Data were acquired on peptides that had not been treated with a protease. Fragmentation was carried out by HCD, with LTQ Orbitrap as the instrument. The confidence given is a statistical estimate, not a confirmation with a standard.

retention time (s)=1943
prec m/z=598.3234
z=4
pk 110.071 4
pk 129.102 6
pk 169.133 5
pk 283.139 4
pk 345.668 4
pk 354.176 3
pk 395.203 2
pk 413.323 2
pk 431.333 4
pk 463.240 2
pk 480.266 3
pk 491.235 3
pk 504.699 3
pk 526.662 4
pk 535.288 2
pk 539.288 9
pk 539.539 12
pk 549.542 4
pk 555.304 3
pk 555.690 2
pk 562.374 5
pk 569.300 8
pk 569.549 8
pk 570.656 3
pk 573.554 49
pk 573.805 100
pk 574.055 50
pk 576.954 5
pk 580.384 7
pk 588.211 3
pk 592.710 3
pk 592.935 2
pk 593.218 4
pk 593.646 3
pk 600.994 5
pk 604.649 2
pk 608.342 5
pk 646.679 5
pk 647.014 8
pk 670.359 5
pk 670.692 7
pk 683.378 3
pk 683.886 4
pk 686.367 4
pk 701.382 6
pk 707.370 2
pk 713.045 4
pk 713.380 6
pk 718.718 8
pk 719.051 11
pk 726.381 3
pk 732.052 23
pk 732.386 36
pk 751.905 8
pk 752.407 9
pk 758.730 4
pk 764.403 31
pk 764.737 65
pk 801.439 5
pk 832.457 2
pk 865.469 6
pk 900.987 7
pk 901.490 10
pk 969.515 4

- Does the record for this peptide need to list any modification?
  No modifications to list.

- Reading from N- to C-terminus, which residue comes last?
  That is histidine (H).

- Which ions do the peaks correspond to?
  480.266 -> y4 | 608.342 -> y11^2 | 701.382 -> y12^2 | 751.905 -> y13^2 | 801.439 -> y14^2 | 865.469 -> y15^2 | 900.987 -> y16^2 | 600.994 -> y16^3 | 969.515 -> y17^2 | 646.679 -> y17^3 | 670.359 -> y18^3 | 713.045 -> y19^3 | 732.052 -> y20^3 | 764.403 -> y21^3 | 573.554 -> y21^4 | 395.203 -> b8^2 | 463.240 -> y4-NH3 | 169.133 -> a2 | 283.139 -> internal-PGQ | 354.176 -> internal-PGQA | 491.235 -> internal-PGQAH | 110.071 -> immonium H | 573.805 -> y21^4+i | 574.055 -> y21^4+2i | 647.014 -> y17^3+i | 670.692 -> y18^3+i | 713.380 -> y19^3+i | 732.386 -> y20^3+i | 752.407 -> y13^2+i | 764.737 -> y21^3+i | 901.490 -> y16^2+i

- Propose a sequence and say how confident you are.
  VPGQAHAQVTWHKRGGSLPARH
Chance of being right: 99%